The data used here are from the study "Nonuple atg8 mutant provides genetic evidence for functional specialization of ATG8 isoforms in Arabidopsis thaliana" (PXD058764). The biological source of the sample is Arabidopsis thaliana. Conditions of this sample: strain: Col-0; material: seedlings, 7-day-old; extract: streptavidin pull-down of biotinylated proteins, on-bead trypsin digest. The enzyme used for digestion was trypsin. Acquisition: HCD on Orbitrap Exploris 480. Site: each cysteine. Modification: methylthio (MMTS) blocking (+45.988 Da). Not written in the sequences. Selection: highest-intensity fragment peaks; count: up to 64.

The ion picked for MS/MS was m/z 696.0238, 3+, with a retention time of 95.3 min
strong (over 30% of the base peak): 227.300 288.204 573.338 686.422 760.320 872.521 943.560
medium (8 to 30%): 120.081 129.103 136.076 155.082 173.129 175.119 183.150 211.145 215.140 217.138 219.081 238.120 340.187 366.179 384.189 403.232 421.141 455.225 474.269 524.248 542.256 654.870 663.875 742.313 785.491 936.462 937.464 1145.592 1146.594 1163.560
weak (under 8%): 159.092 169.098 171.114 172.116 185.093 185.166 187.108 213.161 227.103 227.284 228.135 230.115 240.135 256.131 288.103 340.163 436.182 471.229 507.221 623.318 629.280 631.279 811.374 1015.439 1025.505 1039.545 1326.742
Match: MSSDPLEPGTQASVLVADIR - 99%
Modified residues: none
Explained intensity: 70%
Protein match: Elongation factor 2 (LOS1, Q9ASR1)
Taxon: Arabidopsis thaliana
Precursor neutral mass: 2085.050 Da
Cleavage: one end was not made by the enzyme
Fragment matches:
155.082: internal PG
169.098: internal SV-H2O
171.114: internal VA
175.119: y1
183.150: internal PL-CO
185.166: internal VL-CO
187.108: internal SV
211.145: internal PL
213.161: internal VL
219.081: b2
227.103: internal EP
230.115: internal TQ
238.120: internal PGT-H2O
256.131: internal PGT
288.103: b3-H2O
288.204: y2
340.187: internal PLE
384.189: internal PGTQ
403.232: y3
421.141: b4
455.225: internal PGTQA
474.269: y4
542.256: internal PGTQAS
573.338: y5
631.279: b6
654.870: y13-H2O++
663.875: y13++
686.422: y6
742.313: b7-H2O
760.320: b7
785.491: y7
872.521: y8
943.560: y9
1015.439: b10
1326.742: y13